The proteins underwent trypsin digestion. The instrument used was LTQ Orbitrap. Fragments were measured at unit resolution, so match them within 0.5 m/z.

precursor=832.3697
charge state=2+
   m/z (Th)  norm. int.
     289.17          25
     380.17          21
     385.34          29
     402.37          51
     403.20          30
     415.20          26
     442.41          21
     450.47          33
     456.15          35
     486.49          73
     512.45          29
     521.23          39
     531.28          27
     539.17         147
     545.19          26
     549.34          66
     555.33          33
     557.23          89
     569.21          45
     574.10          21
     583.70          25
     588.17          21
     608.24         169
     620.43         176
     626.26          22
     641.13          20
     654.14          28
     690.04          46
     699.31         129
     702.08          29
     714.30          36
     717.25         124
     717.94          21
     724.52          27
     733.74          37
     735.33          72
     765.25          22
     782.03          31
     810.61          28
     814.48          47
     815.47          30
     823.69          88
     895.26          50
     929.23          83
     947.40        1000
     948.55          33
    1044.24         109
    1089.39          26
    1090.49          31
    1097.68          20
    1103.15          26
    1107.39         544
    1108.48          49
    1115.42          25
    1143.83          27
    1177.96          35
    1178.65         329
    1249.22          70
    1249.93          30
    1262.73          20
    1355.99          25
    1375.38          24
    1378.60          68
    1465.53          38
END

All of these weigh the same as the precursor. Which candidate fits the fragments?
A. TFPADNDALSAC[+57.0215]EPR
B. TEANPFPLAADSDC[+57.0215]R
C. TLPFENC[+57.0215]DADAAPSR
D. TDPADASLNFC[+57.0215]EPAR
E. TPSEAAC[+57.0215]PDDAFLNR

Best fit: E

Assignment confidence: almost certain, 99%
Assignments: y2 289.17, y3 402.37, y4 549.34, y5 620.43, y6 735.33, y8 947.40, y9 1107.39, y10 1178.65, y12 1378.60, y13 1465.53, b4 415.20, b6 557.23, b7 717.25, b8 814.48, b9 929.23, b10 1044.24, b11 1115.42, b12 1262.73, b13 1375.38, y4-H2O 531.28, y9-H2O 1089.39, y9-NH3 1090.49, b6-H2O 539.17, b7-H2O 699.31, b8 13C 815.47, y8 13C 948.55, y9 13C 1108.48